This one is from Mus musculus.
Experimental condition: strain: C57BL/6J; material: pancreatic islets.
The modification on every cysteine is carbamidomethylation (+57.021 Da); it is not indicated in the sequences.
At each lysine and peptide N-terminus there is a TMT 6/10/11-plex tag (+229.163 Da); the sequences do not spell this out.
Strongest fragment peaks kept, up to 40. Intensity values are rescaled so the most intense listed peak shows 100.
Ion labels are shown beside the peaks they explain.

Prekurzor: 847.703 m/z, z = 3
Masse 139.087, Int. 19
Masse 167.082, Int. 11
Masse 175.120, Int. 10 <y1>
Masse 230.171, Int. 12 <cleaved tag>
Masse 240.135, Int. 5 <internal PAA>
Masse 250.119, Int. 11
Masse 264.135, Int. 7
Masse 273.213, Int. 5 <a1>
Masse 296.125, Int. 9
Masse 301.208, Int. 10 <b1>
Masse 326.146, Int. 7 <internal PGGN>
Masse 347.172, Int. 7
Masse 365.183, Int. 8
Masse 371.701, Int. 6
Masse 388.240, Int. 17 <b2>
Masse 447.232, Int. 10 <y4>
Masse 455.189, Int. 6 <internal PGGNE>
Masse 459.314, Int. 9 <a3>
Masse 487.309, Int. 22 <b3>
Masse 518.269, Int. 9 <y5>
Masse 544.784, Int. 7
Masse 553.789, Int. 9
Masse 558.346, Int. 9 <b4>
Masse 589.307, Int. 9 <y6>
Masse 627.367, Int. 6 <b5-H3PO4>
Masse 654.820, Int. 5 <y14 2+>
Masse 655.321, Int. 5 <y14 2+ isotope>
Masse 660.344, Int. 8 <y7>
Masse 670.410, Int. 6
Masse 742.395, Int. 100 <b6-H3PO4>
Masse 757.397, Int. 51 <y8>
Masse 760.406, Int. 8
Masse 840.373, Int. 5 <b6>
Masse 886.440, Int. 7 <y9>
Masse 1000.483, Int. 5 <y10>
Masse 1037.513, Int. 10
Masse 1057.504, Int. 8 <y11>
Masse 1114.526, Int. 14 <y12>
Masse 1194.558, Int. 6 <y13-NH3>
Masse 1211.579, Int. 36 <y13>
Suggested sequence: ASVAS(ph)DPES(ph)PPGGNEPAAASGQR, probability 0.99
Elemental formula: C95[13C]4H160N29[15N]O44P2 | Calculated monoisotopic mass: 2540.0784 Da | Intensity explained: 77% | Neutral mass: 2540.087 Da